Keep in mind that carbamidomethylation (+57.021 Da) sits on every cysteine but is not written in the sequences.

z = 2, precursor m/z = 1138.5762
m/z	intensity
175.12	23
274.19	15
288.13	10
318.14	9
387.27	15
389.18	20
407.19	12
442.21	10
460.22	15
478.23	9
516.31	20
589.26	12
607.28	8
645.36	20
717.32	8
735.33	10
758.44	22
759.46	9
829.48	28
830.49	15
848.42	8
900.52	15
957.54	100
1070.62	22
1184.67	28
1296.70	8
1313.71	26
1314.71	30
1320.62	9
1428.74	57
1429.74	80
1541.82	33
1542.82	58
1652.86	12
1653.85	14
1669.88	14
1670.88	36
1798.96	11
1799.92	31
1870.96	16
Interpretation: ASFTAEQLDENIGAALEEIVR 99%
Calculated monoisotopic mass: 2275.1332 Da
Precursor mass error: +2.0 ppm
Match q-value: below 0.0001
Stretches of unproven order: A1-T4
Ion assignments:
175.12	23	y1
274.19	15	y2
288.13	10	b3-H2O
318.14	9	unknown
387.27	15	y3
389.18	20	b4-H2O
407.19	12	b4
442.21	10	unknown
460.22	15	b5-H2O
478.23	9	b5
516.31	20	y4
589.26	12	b6-H2O
607.28	8	b6
645.36	20	y5
717.32	8	b7-H2O
735.33	10	b7
758.44	22	y6
759.46	9	unknown
829.48	28	y7
830.49	15	unknown
848.42	8	b8
900.52	15	y8
957.54	100	y9
1070.62	22	y10
1184.67	28	y11
1296.70	8	unknown
1313.71	26	y12
1314.71	30	y12 M+1
1320.62	9	unknown
1428.74	57	y13
1429.74	80	y13 M+1
1541.82	33	y14
1542.82	58	y14 M+1
1652.86	12	y15-NH3
1653.85	14	y15-NH3 M+1
1669.88	14	y15
1670.88	36	unknown
1798.96	11	unknown
1799.92	31	unknown
1870.96	16	unknown

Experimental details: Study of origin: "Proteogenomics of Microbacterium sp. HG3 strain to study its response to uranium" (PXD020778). In terms of species, the sample is from Microbacterium sp. Sample details: strain: HG3. The peptides result from digestion with trypsin. MS used: Q Exactive HF.